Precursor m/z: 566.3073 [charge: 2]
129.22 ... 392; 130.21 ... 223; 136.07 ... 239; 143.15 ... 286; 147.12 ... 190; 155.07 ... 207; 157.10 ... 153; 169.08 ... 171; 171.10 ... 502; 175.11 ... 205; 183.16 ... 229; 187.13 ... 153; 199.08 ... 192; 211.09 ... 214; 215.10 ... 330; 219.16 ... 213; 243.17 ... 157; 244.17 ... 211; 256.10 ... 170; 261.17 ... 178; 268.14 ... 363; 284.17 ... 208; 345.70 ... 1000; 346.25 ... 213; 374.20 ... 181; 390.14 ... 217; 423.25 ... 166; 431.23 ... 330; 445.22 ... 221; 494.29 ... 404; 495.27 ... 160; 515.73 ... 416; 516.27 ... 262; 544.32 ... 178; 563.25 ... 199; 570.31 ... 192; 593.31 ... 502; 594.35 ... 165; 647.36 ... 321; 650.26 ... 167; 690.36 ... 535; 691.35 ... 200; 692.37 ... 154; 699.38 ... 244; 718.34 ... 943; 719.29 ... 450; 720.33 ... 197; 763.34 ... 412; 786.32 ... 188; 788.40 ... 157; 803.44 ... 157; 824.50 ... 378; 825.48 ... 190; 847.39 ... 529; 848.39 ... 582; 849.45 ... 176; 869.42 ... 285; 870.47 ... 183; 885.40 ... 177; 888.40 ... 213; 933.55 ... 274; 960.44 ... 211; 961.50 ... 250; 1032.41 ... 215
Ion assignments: y1 +K = 147.12 | y2 +N = 261.17 | y3 +I = 374.20 | y5 +EM[Oxidation] = 650.26 | y6 +I = 763.34 | y8 +GI = 933.55 | y9^2 +P = 515.73 | b2 +TP = 199.08 | b3 +G = 256.10 | y1-H2O = 129.22 | y2-H2O = 243.17 | y2-NH3 = 244.17 | b6-H2O = 593.31 | a2 = 171.10 | b6-H2O isotope = 594.35
Assignment: TPGIIEM[Oxidation]INK
Assignment confidence: 0.99
Other contenders: n/a
PTMs: oxidation on M7
Chemical formula: C49H86N12O16S
Monoisotopic mass: 1130.6005 Da
Precursor mass error: -0.4 ppm
Bond coverage: 8 of 9
Protein match: Uncharacterized protein (Tery_3933, Q10XR0)
Protein positions: 226-235
Organism: Trichodesmium erythraeum
Neutral mass: 1130.600 Da
Order not shown by the fragments: E6-M7

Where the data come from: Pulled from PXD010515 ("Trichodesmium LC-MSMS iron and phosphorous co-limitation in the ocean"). The origin of the sample is Trichodesmium erythraeum IMS101. Experimental condition: strain: IMS101. For digestion, trypsin was used. The instrument was Orbitrap Fusion. Fragment masses are of low resolution, good to about 0.5 m/z.